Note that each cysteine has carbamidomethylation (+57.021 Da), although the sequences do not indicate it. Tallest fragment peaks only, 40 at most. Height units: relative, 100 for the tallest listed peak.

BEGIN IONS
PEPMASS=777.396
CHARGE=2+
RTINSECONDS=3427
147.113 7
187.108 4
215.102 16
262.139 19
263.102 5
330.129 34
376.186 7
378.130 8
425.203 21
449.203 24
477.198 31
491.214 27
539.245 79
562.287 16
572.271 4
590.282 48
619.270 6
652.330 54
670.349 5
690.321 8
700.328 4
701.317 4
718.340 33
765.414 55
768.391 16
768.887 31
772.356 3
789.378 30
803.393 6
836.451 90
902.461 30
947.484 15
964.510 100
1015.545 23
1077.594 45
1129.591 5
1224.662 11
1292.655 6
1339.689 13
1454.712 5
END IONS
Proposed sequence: VDDFLQALINYDK
Estimated confidence: firm
Mods: none
Matched intensity: 98%
Cleavages seen: 12 of 12
Precursor neutral mass: 1552.777 Da
Identified fragments: y1 at 147.113, a2 at 187.108, b2 at 215.102, y2 at 262.139, int. DF at 263.102, b3 at 330.129, int. DFL at 376.186, int. DDF at 378.130, y3 at 425.203, a4 at 449.203, b4 at 477.198, int. DDFL at 491.214, y4 at 539.245, a5 at 562.287, b5-H2O at 572.271, b5 at 590.282, y5 at 652.330, y11++ at 670.349, b6-H2O at 700.328, b6-NH3 at 701.317, b6 at 718.340, y6 at 765.414, prec-H2O++ at 768.391, prec-NH3++ at 768.887, b7-NH3 at 772.356, b7 at 789.378, y7 at 836.451, b8 at 902.461, y8-NH3 at 947.484, y8 at 964.510, b9 at 1015.545, y9 at 1077.594, b10 at 1129.591, y10 at 1224.662, b11 at 1292.655, y11 at 1339.689, y12 at 1454.712

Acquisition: Sample conditions: run type: standard. Fragmentation type: HCD. The sample consists of synthetic peptides.